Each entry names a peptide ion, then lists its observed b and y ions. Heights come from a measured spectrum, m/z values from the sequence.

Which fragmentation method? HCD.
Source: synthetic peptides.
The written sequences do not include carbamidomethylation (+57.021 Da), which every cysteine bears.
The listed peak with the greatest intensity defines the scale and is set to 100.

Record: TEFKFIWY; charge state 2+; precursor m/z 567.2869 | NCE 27
182.081 100 y1+
231.098 75 b2+
368.160 42 y2+
378.166 6 b3+
476.750 12 b7++
506.261 8 b4+
628.313 3 y4+
653.329 25 b5+
756.408 15 y5+
766.413 84 b6+
903.476 90 y6+
952.493 53 b7+
1032.519 6 y7+

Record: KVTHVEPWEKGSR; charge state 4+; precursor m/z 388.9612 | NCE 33
175.119 19 y1+
189.120 2 b5+++
224.137 10 y4++
228.171 1 b2+
233.642 3 b4++
262.151 7 y2+
283.176 1 b5++
287.152 3 y7+++
288.659 1 y5++
319.172 100 y3+
329.218 1 b3+
347.698 3 b6++
363.189 1 y9+++
381.698 12 y6++
396.224 5 b7++
408.876 36 y10+++
430.225 75 y7++
431.231 11 b11+++
442.558 22 y11+++
447.267 57 y4+
466.277 14 b4+
475.581 13 y12+++
489.264 1 b8++
494.746 4 y8++
544.280 9 y9++
565.346 2 b5+
576.310 38 y5+
612.810 9 y10++
663.333 5 y11++
694.388 3 b6+
762.389 16 y6+
791.441 1 b7+
859.442 14 y7+
988.485 3 y8+
1087.553 2 y9+

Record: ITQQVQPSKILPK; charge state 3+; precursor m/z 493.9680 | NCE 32
147.113 17 y1+
215.139 27 b2+
244.166 100 y2+
343.198 1 b3+
357.250 15 y3+
391.760 25 y7++
455.790 2 y8++
470.334 5 y4+
471.256 10 b4+
505.324 6 y9++
569.353 15 y10++
570.325 4 b5+
598.429 3 y5+
633.382 11 y11++
683.906 29 y12++
685.461 7 y6+
698.383 2 b6+
782.513 88 y7+
910.572 17 y8+
1009.640 19 y9+
1123.647 10 b10+
1137.699 6 y10+

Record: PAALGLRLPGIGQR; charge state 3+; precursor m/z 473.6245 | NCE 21
169.097 20 b2+
175.119 1 y1+
240.134 15 b3+
314.182 3 y6++
340.216 2 b7++
353.218 7 b4+
396.758 3 b8++
410.240 1 b5+
445.285 1 b9++
448.775 1 y8++
505.317 6 y9++
523.324 1 b6+
533.828 50 y10++
590.370 31 y11++
625.888 100 y12++
627.357 4 y6+
661.407 60 y13++
792.509 1 b8+

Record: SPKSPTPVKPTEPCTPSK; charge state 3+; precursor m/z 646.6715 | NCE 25
147.113 13 y1+
185.092 11 b2+
313.187 26 b3+
331.198 13 y3+
400.219 25 b4+
461.771 16 b9++
508.740 73 y9++
572.787 29 y10++
598.320 9 b6+
625.343 20 b12++
670.848 12 y12++
689.329 26 y6+
769.898 53 y14++
794.441 69 b8+
804.409 32 b15++
813.414 69 y15++
877.461 13 y16++
922.536 24 b9+
1016.472 100 y9+
1144.567 9 y10+

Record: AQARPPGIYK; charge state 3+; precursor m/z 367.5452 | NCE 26
136.074 21 Y immonium
147.113 19 y1+
200.103 13 b2+
214.124 1 b4++
262.651 1 b5++
271.140 1 b3+
289.171 1 y5++
310.176 21 y2+
311.177 3 b6++
337.697 2 y6++
415.748 5 y7++
423.260 2 y3+
427.241 3 b4+
451.266 100 y8++
480.282 5 y4+
515.296 24 y9++
577.334 4 y5+
674.387 12 y6+
678.368 1 b7+
791.452 2 b8+
901.525 1 y8+

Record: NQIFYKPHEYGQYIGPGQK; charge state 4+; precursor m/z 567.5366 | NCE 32
147.113 4 y1+
215.126 9 y4++
243.109 48 b2+
243.637 6 y5++
275.171 4 y2+
300.179 2 y6++
332.193 10 y3+
356.193 24 b3+
381.711 1 y7++
429.246 25 y4+
459.891 1 b11+++
486.267 100 y5+
503.261 5 b4+
514.769 1 b8++
579.291 4 b9++
599.351 18 y6+
660.822 3 b10++
666.325 3 b5+
688.833 1 y12++
689.333 11 b11++
737.360 1 y13++
753.362 30 b12++
762.414 5 y7+
834.894 9 b13++
882.939 1 y15++
947.495 1 y9+
1028.531 1 b8+
1157.574 1 b9+
1320.637 1 b10+
1377.659 1 b11+